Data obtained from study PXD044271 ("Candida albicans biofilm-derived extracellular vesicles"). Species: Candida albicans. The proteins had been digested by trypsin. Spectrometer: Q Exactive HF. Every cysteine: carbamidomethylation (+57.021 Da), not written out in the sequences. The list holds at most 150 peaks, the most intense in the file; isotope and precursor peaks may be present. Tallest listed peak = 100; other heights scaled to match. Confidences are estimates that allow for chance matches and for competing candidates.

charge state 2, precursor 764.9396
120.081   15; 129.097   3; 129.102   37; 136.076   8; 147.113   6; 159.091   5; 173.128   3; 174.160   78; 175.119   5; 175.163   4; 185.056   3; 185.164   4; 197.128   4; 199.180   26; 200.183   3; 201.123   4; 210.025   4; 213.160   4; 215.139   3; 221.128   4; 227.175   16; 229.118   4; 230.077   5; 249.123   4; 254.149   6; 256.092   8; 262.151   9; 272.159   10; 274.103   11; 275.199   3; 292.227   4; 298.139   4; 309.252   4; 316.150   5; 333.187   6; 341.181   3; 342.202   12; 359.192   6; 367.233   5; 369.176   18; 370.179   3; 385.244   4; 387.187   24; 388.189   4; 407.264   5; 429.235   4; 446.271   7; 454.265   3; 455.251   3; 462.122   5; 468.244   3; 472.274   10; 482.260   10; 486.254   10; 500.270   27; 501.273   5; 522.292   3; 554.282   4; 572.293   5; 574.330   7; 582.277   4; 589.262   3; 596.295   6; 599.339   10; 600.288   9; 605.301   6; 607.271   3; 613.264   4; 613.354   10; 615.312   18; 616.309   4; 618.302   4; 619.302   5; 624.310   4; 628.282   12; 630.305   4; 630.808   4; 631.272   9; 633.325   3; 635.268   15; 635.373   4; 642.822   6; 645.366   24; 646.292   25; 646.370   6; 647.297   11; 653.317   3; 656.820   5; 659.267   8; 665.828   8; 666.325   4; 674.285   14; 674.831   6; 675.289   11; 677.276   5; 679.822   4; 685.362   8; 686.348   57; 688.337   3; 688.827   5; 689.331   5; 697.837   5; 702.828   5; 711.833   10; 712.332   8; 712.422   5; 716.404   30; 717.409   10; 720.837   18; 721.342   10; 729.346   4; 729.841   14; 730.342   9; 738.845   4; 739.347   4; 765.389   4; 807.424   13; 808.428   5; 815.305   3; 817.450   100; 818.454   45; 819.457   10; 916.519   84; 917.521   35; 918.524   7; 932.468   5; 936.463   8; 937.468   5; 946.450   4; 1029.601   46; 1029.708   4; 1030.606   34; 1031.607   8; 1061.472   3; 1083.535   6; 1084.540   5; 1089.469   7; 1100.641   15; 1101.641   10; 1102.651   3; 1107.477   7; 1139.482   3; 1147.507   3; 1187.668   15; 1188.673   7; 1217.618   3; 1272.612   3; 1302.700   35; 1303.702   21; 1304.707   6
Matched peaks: VT-CO internal at 173.128 | y1 at 175.119 | LV-CO internal at 185.164 | a2 at 199.180 | a2 isotope at 200.183 | VT internal at 201.123 | LV internal at 213.160 | b2 at 227.175 | LD internal at 229.118 | SAL-H2O internal at 254.149 | DSA-H2O internal at 256.092 | y2 at 262.151 | SAL internal at 272.159 | DSA internal at 274.103 | LDS-H2O internal at 298.139 | LDS internal at 316.150 | y3 at 333.187 | b3 at 342.202 | ALVT internal at 385.244 | LDSA internal at 387.187 | LDSA internal isotope at 388.189 | b4 at 429.235 | y4 at 446.271 | a5 at 472.274 | b5-H2O at 482.260 | b5 at 500.270 | b5 isotope at 501.273 | y5 at 574.330 | b6 at 613.354 | y6 at 645.366 | y6 isotope at 646.370 | b7 at 712.422 | y7 at 716.404 | y7 isotope at 717.409 | y8 at 817.450 | y8 isotope at 818.454 | y8 2nd isotope at 819.457 | y9 at 916.519 | y9 isotope at 917.521 | y9 2nd isotope at 918.524 | y10 at 1029.601 | y10 isotope at 1030.606 | y10 2nd isotope at 1031.607 | y11 at 1100.641 | y11 isotope at 1101.641 | y11 2nd isotope at 1102.651 | y12 at 1187.668 | y12 isotope at 1188.673 | y13 at 1302.700 | y13 isotope at 1303.702 | y13 2nd isotope at 1304.707
Potential peptides: {"ILDSALVTAAQLASR": "secure"}
PTMs: none
Chemical formula: C66H117N19O22
Precursor error: +1.7 ppm
Matched intensity: 51%
Cleavages seen: 13 of 14
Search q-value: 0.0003
Protein: Chaperone ATPase (HSP104, A0A1D8PTP9)
Protein positions: 365-379
Residues whose order the peaks leave open: none